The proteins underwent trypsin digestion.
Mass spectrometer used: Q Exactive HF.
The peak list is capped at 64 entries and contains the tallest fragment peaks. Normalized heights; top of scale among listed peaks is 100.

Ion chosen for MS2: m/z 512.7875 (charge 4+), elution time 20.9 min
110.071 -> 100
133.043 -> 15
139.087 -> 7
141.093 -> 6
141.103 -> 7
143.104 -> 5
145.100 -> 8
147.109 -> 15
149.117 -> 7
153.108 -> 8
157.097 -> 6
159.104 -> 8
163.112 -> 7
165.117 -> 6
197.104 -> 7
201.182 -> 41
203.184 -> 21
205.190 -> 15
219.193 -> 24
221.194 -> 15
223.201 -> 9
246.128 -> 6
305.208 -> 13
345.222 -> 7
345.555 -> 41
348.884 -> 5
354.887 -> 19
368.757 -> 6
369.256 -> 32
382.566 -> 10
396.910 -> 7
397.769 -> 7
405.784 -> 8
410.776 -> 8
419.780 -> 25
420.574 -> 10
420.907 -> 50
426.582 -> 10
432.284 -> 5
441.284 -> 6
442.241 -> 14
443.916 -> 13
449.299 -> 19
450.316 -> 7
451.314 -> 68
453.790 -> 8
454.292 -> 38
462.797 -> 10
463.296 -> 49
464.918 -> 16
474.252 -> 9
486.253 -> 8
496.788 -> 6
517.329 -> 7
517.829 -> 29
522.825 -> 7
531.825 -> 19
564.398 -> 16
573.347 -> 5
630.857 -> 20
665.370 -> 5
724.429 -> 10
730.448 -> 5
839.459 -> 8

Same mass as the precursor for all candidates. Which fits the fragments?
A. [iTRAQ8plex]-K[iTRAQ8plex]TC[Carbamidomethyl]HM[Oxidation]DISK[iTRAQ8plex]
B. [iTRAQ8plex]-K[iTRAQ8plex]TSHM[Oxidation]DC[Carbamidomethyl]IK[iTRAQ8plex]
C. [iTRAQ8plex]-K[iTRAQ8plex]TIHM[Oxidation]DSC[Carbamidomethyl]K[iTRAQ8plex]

B - [iTRAQ8plex]-K[iTRAQ8plex]TSHM[Oxidation]DC[Carbamidomethyl]IK[iTRAQ8plex]. Match counts for b and y ions: 3 for A, 10 for B and 3 for C.

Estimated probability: 0.99
Fragment annotation: y1 451.314, y2 564.398, y3 724.429, y4 839.459, b1++ 369.256, b2++ 419.780, b3++ 463.296, b4++ 531.825, b4+++ 354.887, b6+++ 442.241, b2-H2O++ 410.776, b3-H2O++ 454.292, b4-H2O++ 522.825, prec-CH4SO++++ 496.788, imm H 110.071, imm C(cam) 133.043, whole tag 305.208